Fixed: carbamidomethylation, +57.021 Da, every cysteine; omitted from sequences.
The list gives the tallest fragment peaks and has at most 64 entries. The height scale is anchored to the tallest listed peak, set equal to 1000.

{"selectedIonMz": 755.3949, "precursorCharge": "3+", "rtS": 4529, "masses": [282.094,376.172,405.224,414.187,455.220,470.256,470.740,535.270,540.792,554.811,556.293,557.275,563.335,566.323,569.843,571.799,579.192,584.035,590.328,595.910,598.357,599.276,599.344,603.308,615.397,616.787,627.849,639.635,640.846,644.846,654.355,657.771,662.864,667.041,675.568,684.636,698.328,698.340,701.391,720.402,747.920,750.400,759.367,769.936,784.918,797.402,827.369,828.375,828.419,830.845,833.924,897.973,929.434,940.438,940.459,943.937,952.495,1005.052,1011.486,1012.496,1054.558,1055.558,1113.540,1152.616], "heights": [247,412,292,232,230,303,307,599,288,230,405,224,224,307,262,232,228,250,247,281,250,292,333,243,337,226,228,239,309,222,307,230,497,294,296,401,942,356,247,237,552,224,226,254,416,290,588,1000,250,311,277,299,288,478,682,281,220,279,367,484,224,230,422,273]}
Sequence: KDGLALGPGPFVTALEYATDTK - 90%
Mods: none
Elemental formula: C103H162N24O33
Error: -4.7 ppm
Share of listed intensity explained: 22%
Cleavages seen: 7 of 21
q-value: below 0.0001
Measured neutral mass: 2263.163 Da
Explained peaks: y5 (535.270); y6 (698.340); y7 (827.369); y7^2 (414.187); y8 (940.459); y8^2 (470.740); y9 (1011.486); y16^2 (833.924); b6 (598.357); b9^2 (405.224); b14^2 (662.864); b14-NH3^2 (654.355)

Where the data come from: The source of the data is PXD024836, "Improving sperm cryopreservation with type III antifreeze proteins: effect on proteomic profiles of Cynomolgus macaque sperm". Sample details: organism: Macaca fascicularis; material: sperm. The proteins underwent trypsin digestion. Which instrument? timsTOF Pro.